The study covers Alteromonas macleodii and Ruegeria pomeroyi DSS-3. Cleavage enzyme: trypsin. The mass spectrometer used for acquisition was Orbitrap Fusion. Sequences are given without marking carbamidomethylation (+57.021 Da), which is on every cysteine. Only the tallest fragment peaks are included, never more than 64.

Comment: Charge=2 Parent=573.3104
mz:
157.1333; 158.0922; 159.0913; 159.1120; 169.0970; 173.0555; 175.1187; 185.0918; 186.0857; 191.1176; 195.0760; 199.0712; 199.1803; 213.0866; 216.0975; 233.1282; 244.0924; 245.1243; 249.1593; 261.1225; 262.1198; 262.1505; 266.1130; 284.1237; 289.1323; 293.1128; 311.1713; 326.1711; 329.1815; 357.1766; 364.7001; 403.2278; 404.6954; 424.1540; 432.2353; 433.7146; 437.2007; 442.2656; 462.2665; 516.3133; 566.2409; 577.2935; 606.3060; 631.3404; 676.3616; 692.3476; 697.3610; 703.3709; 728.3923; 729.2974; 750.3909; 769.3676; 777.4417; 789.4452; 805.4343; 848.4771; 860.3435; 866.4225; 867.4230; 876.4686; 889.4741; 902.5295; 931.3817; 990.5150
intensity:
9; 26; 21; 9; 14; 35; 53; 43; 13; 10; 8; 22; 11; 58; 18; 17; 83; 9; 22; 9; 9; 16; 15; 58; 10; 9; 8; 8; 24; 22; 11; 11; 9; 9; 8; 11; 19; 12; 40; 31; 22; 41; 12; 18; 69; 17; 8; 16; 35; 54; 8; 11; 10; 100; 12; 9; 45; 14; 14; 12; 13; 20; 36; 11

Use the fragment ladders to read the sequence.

Neutral precursor mass: 1144.606 Da, from m/z 573.3104 at charge 2+.

y series, read from the C-terminus, starting from water plus a proton (19.018):
y1 175.1187: +156.1009 = R
y2 262.1505: +87.0318 = S
y4 462.2665: +200.1160 = a gap that fits L/I + S, or T + V (order open)
y5 577.2935: +115.0270 = D
y6 676.3616: +99.0681 = V
y7 789.4452: +113.0836 = L/I
y8 902.5295: +113.0843 = L/I
From the final y ion to the whole peptide (MH+): 243.08 = a gap that fits D + Q, or E + N, or G + W (order open)

For the b series, read from the N-terminus and start from a proton (1.007):
b2 173.0555: +172.0482 = a gap that fits D + G (order open)
b3 244.0924: +71.0369 = A
b4 357.1766: +113.0842 = L/I

What the steps support is [172.0482 Da]ALLVD[200.1160 Da]SR; they leave the rest open. I and L are not distinguished.

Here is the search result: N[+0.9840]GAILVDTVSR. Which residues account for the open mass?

172.0482 = N[+0.9840]G (calculated 172.048)
200.1160 = TV (calculated 200.116)
Total: 1144.609 Da calculated, 1144.606 Da from the precursor.

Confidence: 0.98
Annotated peaks: 158.0922 y1-NH3, 173.0555 b2, 175.1187 y1, 216.0975 a3, 244.0924 b3, 245.1243 y2-NH3, 262.1505 y2, 329.1815 a4, 357.1766 b4, 462.2665 y4, 577.2935 y5, 676.3616 y6, 789.4452 y7, 902.5295 y8